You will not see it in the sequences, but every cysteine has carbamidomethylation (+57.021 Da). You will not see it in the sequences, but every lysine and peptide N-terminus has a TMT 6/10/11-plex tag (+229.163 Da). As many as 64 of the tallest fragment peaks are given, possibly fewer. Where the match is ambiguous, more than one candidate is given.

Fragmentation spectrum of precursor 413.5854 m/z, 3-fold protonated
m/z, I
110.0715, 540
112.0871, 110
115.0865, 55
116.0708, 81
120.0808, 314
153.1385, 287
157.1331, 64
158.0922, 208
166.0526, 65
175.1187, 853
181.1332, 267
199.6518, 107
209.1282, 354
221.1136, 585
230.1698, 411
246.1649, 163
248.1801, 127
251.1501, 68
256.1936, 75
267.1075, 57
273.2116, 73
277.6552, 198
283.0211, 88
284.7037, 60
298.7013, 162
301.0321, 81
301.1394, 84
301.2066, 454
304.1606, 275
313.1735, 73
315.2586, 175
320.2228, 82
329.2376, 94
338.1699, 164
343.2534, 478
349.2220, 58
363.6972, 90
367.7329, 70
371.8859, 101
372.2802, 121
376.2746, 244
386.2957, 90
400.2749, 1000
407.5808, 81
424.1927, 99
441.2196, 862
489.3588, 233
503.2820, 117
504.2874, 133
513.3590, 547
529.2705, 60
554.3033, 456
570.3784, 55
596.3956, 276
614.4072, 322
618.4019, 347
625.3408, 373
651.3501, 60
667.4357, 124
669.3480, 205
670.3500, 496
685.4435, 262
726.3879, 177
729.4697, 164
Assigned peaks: 175.1187 (y(1)); 304.1606 (y(2)); 441.2196 (y(3)); 221.1136 (y(3)(2+)); 554.3033 (y(4)); 277.6552 (y(4)(2+)); 625.3408 (y(5)); 313.1735 (y(5)(2+)); 726.3879 (y(6)); 363.6972 (y(6)(2+)); 301.2066 (b(1)); 400.2749 (b(2)); 513.3590 (b(3)); 614.4072 (b(4)); 685.4435 (b(5)); 158.0922 (y(1)-NH3); 424.1927 (y(3)-NH3); 596.3956 (b(4)-H2O); 667.4357 (b(5)-H2O); 273.2116 (a(1)); 372.2802 (a(2)); 407.5808 (precursor-H2O(3+)); 251.1501 (int(LH)); 267.1075 (int(HE)); 110.0715 (immonium H); 112.0871 (immonium R-NH3); 230.1698 (intact tag)
Candidates, best first:
- AVLTALHER: almost certain, 99%
Chemical formula: C52[13C]4H96N15[15N]O15 | Theoretical neutral mass: 1237.7346 Da | Bonds covered: 8 of 8 | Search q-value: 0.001 | Observed mass: 1237.734 Da

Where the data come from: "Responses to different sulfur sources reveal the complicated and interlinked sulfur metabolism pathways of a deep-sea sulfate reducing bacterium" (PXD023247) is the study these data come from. The sample analysed here came from Oceanidesulfovibrio marinus. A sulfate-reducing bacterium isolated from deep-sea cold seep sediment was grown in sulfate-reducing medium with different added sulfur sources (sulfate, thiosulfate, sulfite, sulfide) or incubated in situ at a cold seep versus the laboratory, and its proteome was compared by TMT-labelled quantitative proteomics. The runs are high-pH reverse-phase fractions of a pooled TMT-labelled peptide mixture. Recorded for this sample: run type: fraction series; strain: CS1; material: cells. The peptides come from proteins digested with trypsin. Instrument: Q Exactive Plus; fragmentation: HCD.